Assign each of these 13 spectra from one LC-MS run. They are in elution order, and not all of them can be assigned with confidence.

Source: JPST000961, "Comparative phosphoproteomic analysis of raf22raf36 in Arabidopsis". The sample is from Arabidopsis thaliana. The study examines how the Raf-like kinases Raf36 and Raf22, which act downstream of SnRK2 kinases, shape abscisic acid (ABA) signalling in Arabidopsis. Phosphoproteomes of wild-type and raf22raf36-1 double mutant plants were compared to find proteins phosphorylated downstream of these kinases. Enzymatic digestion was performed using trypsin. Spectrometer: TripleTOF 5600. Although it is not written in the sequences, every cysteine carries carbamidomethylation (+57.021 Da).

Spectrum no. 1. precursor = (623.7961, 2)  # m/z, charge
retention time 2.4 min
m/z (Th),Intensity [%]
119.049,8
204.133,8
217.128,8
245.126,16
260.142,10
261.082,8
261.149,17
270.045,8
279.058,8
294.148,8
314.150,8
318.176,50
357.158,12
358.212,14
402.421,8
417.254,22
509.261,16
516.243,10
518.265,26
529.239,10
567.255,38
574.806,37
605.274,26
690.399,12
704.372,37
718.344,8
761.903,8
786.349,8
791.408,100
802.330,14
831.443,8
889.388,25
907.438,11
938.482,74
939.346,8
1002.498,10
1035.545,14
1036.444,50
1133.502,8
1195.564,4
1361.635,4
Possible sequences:
* LPFSAS[Phospho]FVGGGK (firm, 98%)
What each peak is:
| m/z | ion |
|---|---|
| 204.133 | y2 |
| 318.176 | y4 |
| 357.158 | y7-H2O^2+ |
| 358.212 | b3 |
| 417.254 | y5 |
| 518.265 | y11-H3PO4^2+ |
| 567.255 | y11^2+ |
| 574.806 | p-H3PO4^2+ |
| 704.372 | y8-H3PO4 |
| 791.408 | y9-H3PO4 |
| 831.443 | b8-H3PO4 |
| 889.388 | y9 |
| 938.482 | y10-H3PO4 |
| 1002.498 | b11-H3PO4 |
| 1035.545 | y11-H3PO4 |
| 1036.444 | y10 |
| 1133.502 | y11 |

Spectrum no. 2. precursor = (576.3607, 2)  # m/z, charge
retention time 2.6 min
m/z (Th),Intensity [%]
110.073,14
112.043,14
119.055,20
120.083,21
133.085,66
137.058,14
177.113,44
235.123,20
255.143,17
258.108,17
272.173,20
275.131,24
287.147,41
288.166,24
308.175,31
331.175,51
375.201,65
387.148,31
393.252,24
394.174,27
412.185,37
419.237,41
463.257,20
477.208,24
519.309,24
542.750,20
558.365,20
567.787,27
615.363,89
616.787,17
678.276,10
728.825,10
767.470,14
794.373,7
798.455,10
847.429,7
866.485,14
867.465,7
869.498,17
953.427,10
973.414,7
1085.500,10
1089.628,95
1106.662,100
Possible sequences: none found

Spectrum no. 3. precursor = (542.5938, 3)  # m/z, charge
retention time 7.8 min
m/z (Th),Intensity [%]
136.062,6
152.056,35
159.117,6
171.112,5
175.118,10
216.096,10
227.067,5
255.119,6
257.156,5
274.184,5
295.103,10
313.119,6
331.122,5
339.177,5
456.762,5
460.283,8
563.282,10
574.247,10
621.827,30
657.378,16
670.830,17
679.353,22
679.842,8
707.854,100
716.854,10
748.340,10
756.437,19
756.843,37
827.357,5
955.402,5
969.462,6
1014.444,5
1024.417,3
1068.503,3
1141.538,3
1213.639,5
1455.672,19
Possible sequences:
* LGDSQDRVS[Phospho]QSVVR (good, 90%)
* LGDSQDRVSQS[Phospho]VVR (speculative, 5%)
The fragments leave the site open.
What each peak is (first sequence):
| m/z | ion |
|---|---|
| 171.112 | b2 |
| 175.118 | y1 |
| 216.096 | int SQ |
| 257.156 | y2-NH3 |
| 274.184 | y2 |
| 331.122 | int DSQ |
| 460.283 | y4 |
| 563.282 | y9^2+ |
| 621.827 | y11-H3PO4^2+ |
| 657.378 | y6-H3PO4 |
| 670.830 | y11^2+ |
| 679.353 | y12-H3PO4^2+ |
| 707.854 | y13-H3PO4^2+ |
| 748.340 | y13-NH3^2+ |
| 756.437 | y7-H3PO4 |
| 756.843 | y13^2+ |
| 1068.503 | b10-H3PO4 |
| 1455.672 | y12 |

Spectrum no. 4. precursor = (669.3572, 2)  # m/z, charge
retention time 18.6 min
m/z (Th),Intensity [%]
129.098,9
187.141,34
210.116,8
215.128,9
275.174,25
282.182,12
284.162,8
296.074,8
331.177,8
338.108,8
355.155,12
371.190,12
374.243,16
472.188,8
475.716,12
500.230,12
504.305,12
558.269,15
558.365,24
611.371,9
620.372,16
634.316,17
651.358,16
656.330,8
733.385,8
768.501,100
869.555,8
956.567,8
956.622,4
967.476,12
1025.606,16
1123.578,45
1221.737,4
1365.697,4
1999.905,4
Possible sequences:
* TLS[Phospho]STPLALVGAK (fair, 75%)
* TLSS[Phospho]TPLALVGAK (speculative, 20%)
The fragments leave the site open.
What each peak is (first sequence):
| m/z | ion |
|---|---|
| 187.141 | a2 |
| 275.174 | y3 |
| 282.182 | int PLA |
| 284.162 | b3-H3PO4 |
| 371.190 | b4-H3PO4 |
| 374.243 | y4 |
| 558.365 | y6 |
| 620.372 | p-H3PO4^2+ |
| 768.501 | y8 |
| 869.555 | y9 |
| 956.567 | y10 |
| 1025.606 | y11-H3PO4 |
| 1123.578 | y11 |

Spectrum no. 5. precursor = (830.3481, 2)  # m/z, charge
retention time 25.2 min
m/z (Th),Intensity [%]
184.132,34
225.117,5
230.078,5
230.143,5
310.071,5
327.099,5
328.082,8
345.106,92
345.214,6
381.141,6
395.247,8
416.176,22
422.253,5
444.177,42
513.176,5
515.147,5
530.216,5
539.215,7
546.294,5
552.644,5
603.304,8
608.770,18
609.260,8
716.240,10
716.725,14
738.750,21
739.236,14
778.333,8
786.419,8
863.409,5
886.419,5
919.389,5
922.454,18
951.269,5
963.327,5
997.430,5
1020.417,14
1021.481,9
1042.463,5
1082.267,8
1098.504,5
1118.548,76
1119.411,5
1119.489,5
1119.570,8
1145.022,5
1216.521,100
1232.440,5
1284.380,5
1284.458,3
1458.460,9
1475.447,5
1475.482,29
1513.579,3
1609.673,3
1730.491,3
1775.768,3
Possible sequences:
* DNDVPVS[Phospho]YSGSGGPTK (tentative, 50%)
* DNDVPVSYS[Phospho]GSGGPTK (tentative, 40%)
* DNDVPVSY[Phospho]SGSGGPTK (speculative, 5%)
The fragments leave the site open.
What each peak is (first sequence):
| m/z | ion |
|---|---|
| 230.078 | b2 |
| 327.099 | b3-H2O |
| 328.082 | b3-NH3 |
| 345.106 | b3 |
| 345.214 | y3 |
| 444.177 | b4 |
| 546.294 | y6 |
| 603.304 | y7 |
| 608.770 | y12^2+ |
| 1020.417 | y10 |
| 1021.481 | y11-H3PO4 |
| 1118.548 | y12-H3PO4 |
| 1119.489 | y11 |
| 1216.521 | y12 |
| 1513.579 | b15 |

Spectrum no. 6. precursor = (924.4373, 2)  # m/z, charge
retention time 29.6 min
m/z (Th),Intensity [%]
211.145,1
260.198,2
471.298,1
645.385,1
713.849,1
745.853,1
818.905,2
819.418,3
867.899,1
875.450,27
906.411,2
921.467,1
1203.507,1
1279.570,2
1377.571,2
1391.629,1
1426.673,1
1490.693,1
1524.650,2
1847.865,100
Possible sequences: unassigned

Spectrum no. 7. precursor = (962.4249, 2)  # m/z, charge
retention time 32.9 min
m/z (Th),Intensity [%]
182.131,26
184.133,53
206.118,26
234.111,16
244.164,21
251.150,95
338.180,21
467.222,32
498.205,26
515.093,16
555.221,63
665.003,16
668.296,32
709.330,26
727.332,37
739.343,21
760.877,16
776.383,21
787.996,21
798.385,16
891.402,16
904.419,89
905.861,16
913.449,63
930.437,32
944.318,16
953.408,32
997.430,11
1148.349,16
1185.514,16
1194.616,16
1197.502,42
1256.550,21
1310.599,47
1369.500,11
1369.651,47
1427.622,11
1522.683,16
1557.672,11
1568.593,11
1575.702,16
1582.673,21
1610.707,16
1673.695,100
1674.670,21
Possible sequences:
* LHSEM[Oxidation]IAEEEAIGSS[Phospho]PK (fair, 75%)
* LHSEM[Oxidation]IAEEEAIGS[Phospho]SPK (speculative, 25%)
The fragments leave the site open.
What each peak is (first sequence):
| m/z | ion |
|---|---|
| 244.164 | y2 |
| 251.150 | b2 |
| 338.180 | b3 |
| 467.222 | b4 |
| 498.205 | y4 |
| 555.221 | y5 |
| 668.296 | y6 |
| 709.330 | b6-H2O |
| 727.332 | b6 |
| 739.343 | y7 |
| 798.385 | b7 |
| 913.449 | p-H3PO4^2+ |
| 953.408 | p-H2O^2+ |
| 997.430 | y9 |
| 1185.514 | b10 |
| 1197.502 | y11 |
| 1256.550 | b11 |
| 1310.599 | y12 |
| 1369.651 | b12 |
| 1575.702 | y15-H3PO4 |
| 1673.695 | y15 |

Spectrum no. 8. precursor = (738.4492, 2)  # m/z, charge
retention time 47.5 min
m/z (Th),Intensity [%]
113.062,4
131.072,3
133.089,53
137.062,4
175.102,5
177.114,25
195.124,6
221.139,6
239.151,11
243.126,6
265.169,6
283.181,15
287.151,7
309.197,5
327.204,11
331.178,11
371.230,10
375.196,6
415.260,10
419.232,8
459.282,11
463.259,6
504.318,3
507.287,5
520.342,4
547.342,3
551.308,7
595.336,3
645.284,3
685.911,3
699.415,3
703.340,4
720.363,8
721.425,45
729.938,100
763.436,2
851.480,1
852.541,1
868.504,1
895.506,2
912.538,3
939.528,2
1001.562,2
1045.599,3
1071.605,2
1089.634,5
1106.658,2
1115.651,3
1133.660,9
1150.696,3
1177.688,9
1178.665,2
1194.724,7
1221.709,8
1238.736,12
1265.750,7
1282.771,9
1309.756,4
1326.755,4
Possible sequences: unknown

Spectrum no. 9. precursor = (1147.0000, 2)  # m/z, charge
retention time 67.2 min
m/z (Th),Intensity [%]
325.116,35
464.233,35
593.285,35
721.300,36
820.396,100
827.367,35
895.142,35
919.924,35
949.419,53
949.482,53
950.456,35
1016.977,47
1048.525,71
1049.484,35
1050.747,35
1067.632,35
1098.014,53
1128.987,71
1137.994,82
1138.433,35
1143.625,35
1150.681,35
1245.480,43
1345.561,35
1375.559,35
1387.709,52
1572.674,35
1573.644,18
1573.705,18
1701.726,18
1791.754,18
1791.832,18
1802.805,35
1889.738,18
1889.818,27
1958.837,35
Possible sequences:
* FQQSTM[Oxidation]S[Phospho]PEIVEVQEESTK (good, 90%)
What each peak is:
| m/z | ion |
|---|---|
| 464.233 | y4 |
| 593.285 | y5 |
| 721.300 | b6-H2O |
| 820.396 | y7 |
| 1048.525 | y9 |
| 1098.014 | p-H3PO4^2+ |
| 1137.994 | p-H2O^2+ |
| 1245.480 | b10 |
| 1387.709 | y12 |
| 1572.674 | b13 |
| 1701.726 | y14 |
| 1791.832 | y16-H3PO4 |
| 1802.805 | y15 |
| 1889.818 | y16 |
| 1958.837 | b16 |

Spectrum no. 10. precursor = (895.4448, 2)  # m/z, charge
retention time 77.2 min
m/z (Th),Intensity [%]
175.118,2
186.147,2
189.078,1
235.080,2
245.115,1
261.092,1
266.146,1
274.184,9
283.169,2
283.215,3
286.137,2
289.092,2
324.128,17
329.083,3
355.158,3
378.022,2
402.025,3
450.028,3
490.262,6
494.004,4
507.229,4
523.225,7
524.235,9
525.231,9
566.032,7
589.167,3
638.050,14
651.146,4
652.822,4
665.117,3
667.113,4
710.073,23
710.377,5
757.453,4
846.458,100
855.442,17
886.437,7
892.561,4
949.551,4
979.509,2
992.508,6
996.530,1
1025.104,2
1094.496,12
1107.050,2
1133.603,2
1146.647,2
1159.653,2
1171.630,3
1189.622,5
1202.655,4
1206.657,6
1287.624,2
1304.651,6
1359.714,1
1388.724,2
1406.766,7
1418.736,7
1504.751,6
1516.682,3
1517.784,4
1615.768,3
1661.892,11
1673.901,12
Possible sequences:
* AVDSLPLPRPSS[Phospho]SEVR (tentative, 55%)
* AVDSLPLPRPS[Phospho]SSEVR (speculative, 35%)
The fragments leave the site open.
What each peak is (first sequence):
| m/z | ion |
|---|---|
| 175.118 | y1 |
| 274.184 | y2 |
| 286.137 | b3 |
| 355.158 | b4-H2O |
| 490.262 | y4 |
| 652.822 | y11^2+ |
| 846.458 | p-H3PO4^2+ |
| 886.437 | p-H2O^2+ |
| 949.551 | b9 |
| 996.530 | y9-H3PO4 |
| 1094.496 | y9 |
| 1202.655 | b12-H3PO4 |
| 1206.657 | y11-H3PO4 |
| 1287.624 | y11-NH3 |
| 1304.651 | y11 |
| 1406.766 | y13-H3PO4 |
| 1418.736 | b14-H3PO4 |
| 1504.751 | y13 |
| 1516.682 | b14 |
| 1517.784 | b15-H3PO4 |
| 1615.768 | b15 |

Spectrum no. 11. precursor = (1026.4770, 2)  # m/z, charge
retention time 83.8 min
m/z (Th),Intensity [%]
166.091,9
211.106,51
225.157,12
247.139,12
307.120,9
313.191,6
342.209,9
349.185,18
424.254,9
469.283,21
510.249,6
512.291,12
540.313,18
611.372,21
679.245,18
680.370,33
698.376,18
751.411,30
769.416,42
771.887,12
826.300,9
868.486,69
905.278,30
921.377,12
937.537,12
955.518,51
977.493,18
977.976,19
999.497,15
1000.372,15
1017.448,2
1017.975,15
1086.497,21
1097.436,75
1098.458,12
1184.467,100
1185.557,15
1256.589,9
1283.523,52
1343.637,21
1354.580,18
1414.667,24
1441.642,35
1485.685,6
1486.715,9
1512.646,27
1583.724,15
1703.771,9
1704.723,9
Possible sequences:
* VAVAGAAASAVSPSSFS[Phospho]YSSR (tentative, 50%)
* VAVAGAAASAVSPSSFSYSS[Phospho]R (speculative, 20%)
* VAVAGAAASAVSPSSFSYS[Phospho]SR (speculative, 20%)
The fragments leave the site open.
What each peak is (first sequence):
| m/z | ion |
|---|---|
| 349.185 | y3 |
| 469.283 | b6 |
| 540.313 | b7 |
| 679.245 | y5 |
| 680.370 | b9-H2O |
| 698.376 | b9 |
| 751.411 | b10-H2O |
| 769.416 | b10 |
| 826.300 | y6 |
| 868.486 | b11 |
| 955.518 | b12 |
| 977.493 | p-H3PO4^2+ |
| 1000.372 | y8 |
| 1017.975 | p-NH3^2+ |
| 1086.497 | y10-H3PO4 |
| 1097.436 | y9 |
| 1184.467 | y10 |
| 1185.557 | y11-H3PO4 |
| 1256.589 | y12-H3PO4 |
| 1283.523 | y11 |
| 1343.637 | y13-H3PO4 |
| 1354.580 | y12 |
| 1414.667 | y14-H3PO4 |
| 1485.685 | y15-H3PO4 |
| 1512.646 | y14 |
| 1703.771 | b18 |

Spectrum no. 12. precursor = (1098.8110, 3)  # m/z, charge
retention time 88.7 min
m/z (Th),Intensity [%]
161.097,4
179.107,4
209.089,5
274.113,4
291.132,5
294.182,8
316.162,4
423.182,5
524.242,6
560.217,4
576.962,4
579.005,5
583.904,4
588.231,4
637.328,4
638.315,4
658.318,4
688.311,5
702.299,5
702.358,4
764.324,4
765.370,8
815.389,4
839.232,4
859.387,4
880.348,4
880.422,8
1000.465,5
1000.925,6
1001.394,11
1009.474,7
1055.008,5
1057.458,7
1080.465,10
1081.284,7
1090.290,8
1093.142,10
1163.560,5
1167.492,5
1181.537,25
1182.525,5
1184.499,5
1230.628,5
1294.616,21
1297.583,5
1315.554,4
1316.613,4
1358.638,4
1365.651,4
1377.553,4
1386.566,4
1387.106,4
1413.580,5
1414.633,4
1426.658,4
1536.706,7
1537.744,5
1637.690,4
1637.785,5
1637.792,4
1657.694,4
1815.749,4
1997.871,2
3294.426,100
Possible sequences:
* IDESDKTS[Phospho]TENIDETGNALTAEDQLTM[Oxidation]EK (tentative, 45%)
* IDESDKT[Phospho]STENIDETGNALTAEDQLTM[Oxidation]EK (speculative, 25%)
* IDESDKTST[Phospho]ENIDETGNALTAEDQLTM[Oxidation]EK (speculative, 20%)
The fragments leave the site open.
What each peak is (first sequence):
| m/z | ion |
|---|---|
| 524.242 | y4 |
| 560.217 | b5 |
| 637.328 | y5 |
| 688.311 | b6 |
| 765.370 | y6 |
| 859.387 | b16-H3PO4^2+ |
| 880.422 | y7 |
| 1057.458 | b19^2+ |
| 1093.142 | p-NH3^3+ |
| 1181.537 | y10 |
| 1230.628 | y11-CH4SO |
| 1294.616 | y11 |
| 1365.651 | y12 |
| 1377.553 | b25-NH3^2+ |
| 1413.580 | b12 |
| 1536.706 | y14 |
| 1637.785 | y15 |
| 1815.749 | b16 |
| 3294.426 | p |

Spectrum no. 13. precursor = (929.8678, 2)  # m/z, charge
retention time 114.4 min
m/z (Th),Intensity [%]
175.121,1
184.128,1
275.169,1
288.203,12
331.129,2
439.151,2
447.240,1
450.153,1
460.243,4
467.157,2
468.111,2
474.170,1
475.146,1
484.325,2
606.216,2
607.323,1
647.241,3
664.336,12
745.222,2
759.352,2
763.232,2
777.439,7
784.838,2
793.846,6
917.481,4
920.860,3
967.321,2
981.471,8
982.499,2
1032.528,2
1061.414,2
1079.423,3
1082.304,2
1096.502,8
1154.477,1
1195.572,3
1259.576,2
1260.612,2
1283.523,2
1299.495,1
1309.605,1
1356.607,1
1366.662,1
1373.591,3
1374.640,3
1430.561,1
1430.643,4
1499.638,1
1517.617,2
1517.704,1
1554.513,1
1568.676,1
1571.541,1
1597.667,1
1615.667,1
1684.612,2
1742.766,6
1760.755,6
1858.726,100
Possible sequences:
* SSS[Phospho]SGNYDGM[Oxidation]LGFGDLR (tentative, 40%)
* SSSS[Phospho]GNYDGM[Oxidation]LGFGDLR (tentative, 40%)
* SS[Phospho]SSGNYDGM[Oxidation]LGFGDLR (speculative, 10%)
* S[Phospho]SSSGNYDGM[Oxidation]LGFGDLR (speculative, 5%)
The fragments leave the site open.
What each peak is (first sequence):
| m/z | ion |
|---|---|
| 175.121 | y1 |
| 288.203 | y2 |
| 331.129 | b4-H3PO4 |
| 460.243 | y4 |
| 468.111 | b5-H2O |
| 607.323 | y5 |
| 664.336 | y6 |
| 745.222 | b7-H2O |
| 759.352 | y14^2+ |
| 763.232 | b7 |
| 777.439 | y7 |
| 793.846 | y15-H3PO4^2+ |
| 917.481 | y9-CH4SO |
| 920.860 | p-H2O^2+ |
| 981.471 | y9 |
| 1082.304 | b10 |
| 1096.502 | y10 |
| 1195.572 | y11-CH4SO |
| 1259.576 | y11 |
| 1356.607 | y12-NH3 |
| 1373.591 | y12 |
| 1430.643 | y13 |
| 1499.638 | y14-H2O |
| 1554.513 | b15-NH3 |
| 1571.541 | b15 |
| 1684.612 | b16 |
| 1858.726 | p |